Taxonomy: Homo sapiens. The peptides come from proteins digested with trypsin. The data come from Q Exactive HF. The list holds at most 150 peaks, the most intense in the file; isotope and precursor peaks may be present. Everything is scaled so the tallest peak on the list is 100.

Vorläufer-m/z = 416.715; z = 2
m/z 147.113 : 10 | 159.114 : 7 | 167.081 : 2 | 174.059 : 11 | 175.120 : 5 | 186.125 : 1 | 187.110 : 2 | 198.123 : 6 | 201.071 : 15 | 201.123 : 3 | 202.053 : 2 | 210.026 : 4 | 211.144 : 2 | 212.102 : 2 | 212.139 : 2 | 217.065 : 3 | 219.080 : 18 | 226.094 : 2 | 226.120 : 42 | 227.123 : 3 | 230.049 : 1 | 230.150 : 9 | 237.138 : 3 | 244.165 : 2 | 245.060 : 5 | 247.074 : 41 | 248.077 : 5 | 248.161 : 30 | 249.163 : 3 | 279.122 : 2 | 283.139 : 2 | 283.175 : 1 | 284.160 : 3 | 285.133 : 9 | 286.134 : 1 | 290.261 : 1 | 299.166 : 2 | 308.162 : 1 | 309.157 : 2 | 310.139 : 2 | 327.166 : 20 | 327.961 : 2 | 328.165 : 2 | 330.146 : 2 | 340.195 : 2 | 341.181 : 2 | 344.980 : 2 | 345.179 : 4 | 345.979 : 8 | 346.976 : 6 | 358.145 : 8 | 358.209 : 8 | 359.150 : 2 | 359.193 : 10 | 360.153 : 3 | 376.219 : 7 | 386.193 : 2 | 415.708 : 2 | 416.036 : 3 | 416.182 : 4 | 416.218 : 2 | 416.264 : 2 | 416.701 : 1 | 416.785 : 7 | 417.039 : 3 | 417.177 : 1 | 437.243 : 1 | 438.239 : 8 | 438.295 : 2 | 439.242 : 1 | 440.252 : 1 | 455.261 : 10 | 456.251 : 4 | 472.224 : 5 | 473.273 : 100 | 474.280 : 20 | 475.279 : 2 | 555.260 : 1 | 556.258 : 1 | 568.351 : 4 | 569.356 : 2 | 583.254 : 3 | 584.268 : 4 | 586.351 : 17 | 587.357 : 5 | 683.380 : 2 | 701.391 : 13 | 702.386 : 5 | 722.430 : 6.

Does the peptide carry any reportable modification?
No.

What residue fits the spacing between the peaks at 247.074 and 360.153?
Peak-to-peak difference 113.079; matches leucine or isoleucine (L/I), residue mass 113.084.

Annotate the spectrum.
y1 +K: 147.113
y2 +T: 248.161
y3 +Q: 376.219
y4 +P: 473.273
y4++: 237.138
y5 +I: 586.351
y6 +D: 701.391
b2 +MD: 247.074
b3 +I: 360.153
y2-H2O: 230.150
y3-H2O: 358.209
y3-NH3: 359.193
y4-H2O: 455.261
y4-NH3: 456.251
y5-H2O: 568.351
y6-H2O: 683.380
a2: 219.080
internal PQ-CO: 198.123
internal IP: 211.144
internal PQ: 226.120
internal PQT-H2O: 309.157
internal PQT: 327.166
internal IPQT: 440.252
internal PQ isotope: 227.123
b2 isotope: 248.077
y2 isotope: 249.163
y4 isotope: 474.280
y4 2nd isotope: 475.279
y5-H2O isotope: 569.356
y5 isotope: 587.357

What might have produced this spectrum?
MDIPQTK (confident, 99%)

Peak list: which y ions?
y1, y2, y3, y4, y5 and y6.